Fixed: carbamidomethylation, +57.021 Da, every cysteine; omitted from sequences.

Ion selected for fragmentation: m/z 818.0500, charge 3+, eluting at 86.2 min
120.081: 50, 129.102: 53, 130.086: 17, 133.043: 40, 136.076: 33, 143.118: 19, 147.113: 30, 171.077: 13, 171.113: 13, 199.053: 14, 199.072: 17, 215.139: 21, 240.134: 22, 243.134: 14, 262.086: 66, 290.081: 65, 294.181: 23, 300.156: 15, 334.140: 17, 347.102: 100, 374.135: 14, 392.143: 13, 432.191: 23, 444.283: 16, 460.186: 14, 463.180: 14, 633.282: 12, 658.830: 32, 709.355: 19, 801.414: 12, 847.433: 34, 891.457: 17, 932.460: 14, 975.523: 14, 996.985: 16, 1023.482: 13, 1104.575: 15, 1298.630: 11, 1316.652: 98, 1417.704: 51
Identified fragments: y1 +K = 147.113; y2 +F = 294.181; y7 = 847.433; y8 +K = 975.523; y9 +E = 1104.575; y11 +PD = 1316.652; y11^2+ = 658.830; y12 +T = 1417.704; y12^2+ = 709.355; y14^2+ +AI = 801.414; y16^2+ +FD = 932.460; y17^2+ +E = 996.985; b2 +CE = 290.081; b3 +G = 347.102; b4 +I = 460.186; y1-H2O = 129.102; y1-NH3 = 130.086; y11-H2O = 1298.630; a1 = 133.043; a2 = 262.086; a4 = 432.191; int(GI-CO) = 143.118; int(GI) = 171.113; int(IT) = 215.139; int(IE) = 243.134; int(EGI) = 300.156; int(FDA) = 334.140; int(EFD-H2O) = 374.135; int(EFD) = 392.143; int(EFDA) = 463.180; Imm-F = 120.081
Possible peptides:
1. CEGIEFDAITPDEKGTTFFFK (firm, 99%)
Calculated monoisotopic mass: 2451.1304 Da | Precursor error: -0.9 ppm | Cleavages seen: 12 of 20 | Neutral mass: 2451.128 Da | Residues the ladder does not order: C1-E2, F6-D7, A8-I9, P11-D12, G15-F19

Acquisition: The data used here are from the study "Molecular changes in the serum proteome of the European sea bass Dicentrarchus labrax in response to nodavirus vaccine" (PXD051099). Source species: Dicentrarchus labrax. Recorded for this sample: material: blood serum. Proteins were subjected to digestion with trypsin. Spectra were acquired on Orbitrap Exploris 480.